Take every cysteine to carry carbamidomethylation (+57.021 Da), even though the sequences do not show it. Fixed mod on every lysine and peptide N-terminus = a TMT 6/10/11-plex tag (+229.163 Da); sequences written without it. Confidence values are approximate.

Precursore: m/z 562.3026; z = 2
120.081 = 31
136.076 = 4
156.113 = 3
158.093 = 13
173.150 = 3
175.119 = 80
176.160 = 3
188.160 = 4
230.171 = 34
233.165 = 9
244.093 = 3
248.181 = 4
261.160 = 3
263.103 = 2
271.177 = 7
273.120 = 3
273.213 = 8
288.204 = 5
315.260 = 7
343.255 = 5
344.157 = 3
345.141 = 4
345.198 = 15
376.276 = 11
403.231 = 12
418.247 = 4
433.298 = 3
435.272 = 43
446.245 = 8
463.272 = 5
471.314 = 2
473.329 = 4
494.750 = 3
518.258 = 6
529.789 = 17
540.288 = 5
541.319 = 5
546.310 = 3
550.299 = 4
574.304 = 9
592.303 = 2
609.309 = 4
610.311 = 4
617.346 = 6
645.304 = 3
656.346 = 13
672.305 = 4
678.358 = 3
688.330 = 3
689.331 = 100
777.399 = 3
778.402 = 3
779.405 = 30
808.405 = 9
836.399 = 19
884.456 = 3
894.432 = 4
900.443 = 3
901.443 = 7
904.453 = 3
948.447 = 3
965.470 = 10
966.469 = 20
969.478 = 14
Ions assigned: b4 at 689.331; y1 at 175.119; y3 at 435.272; intact tag at 230.171; F immonium at 120.081; y6 at 779.405; b5 at 836.399; b1 at 345.198; y1-NH3 at 158.093; b3 at 574.304; internal-FI-CO at 233.165; a5 at 808.405; b2 at 446.245; y2-NH3 at 271.177; y2 at 288.204; a2 at 418.247; internal-TQD at 345.141; y4 at 550.299; b4-NH3 at 672.305; a3 at 546.310; internal-FI at 261.160; internal-QD at 244.093; y5 at 678.358; internal-DF at 263.103
Putative IDs:
  DTQDFIR	0.99
Formula: C46[13C]4H79N12[15N]O16
Calculated mass: 1122.5872 Da
Mass error: +3.0 ppm
Intensity explained: 66%
Bond coverage: 6 of 6

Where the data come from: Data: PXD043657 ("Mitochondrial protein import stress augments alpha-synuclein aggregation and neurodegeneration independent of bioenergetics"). The specimen is from Mus musculus. Recorded for this sample: material: spinal cord, Triton X-100 insoluble fraction; extract: 0.5% Triton X-100 insoluble fraction. Protein cleavage by trypsin. Note that the instrument was Orbitrap Fusion Lumos.